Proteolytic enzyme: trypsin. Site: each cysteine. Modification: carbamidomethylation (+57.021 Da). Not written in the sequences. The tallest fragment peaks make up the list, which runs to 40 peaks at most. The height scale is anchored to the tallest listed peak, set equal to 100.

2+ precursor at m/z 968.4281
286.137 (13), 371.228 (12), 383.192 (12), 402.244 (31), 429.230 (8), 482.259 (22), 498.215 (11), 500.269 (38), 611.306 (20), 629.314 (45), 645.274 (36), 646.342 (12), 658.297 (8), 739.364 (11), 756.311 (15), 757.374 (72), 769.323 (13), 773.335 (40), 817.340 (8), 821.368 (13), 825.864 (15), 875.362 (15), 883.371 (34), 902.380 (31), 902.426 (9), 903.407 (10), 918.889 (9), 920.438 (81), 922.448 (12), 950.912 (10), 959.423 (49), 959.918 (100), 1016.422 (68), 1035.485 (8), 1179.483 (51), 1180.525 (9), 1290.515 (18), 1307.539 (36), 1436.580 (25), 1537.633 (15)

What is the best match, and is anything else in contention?
VADLTEQYNEQY(+79.97)GAVR
Confidence in the match: secure, 99%
Not ruled out: none

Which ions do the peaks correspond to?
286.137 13 b3
371.228 12 ?
383.192 12 ?
402.244 31 y4
429.230 8 ?
482.259 22 b5-H2O
498.215 11 ?
500.269 38 b5
611.306 20 b6-H2O
629.314 45 b6
645.274 36 y5
646.342 12 ?
658.297 8 ?
739.364 11 b7-H2O
756.311 15 y6-NH3
757.374 72 b7
769.323 13 y12++
773.335 40 y6
817.340 8 y13-NH3++
821.368 13 ?
825.864 15 y13++
875.362 15 ?
883.371 34 y14++
902.380 31 y7
902.426 9 b8-H2O
903.407 10 b8-NH3
918.889 9 y15++
920.438 81 b8
922.448 12 ?
950.912 10 ?
959.423 49 prec-H2O++
959.918 100 prec-NH3++
1016.422 68 y8
1035.485 8 ?
1179.483 51 y9
1180.525 9 ?
1290.515 18 y10-NH3
1307.539 36 y10
1436.580 25 y11
1537.633 15 y12

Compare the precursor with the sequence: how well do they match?
Referenced to the computed m/z of 968.4278, the error is +0.3 ppm.

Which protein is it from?
RNA-binding protein 4 (RBM4, Q9BWF3), residues 183 to 198.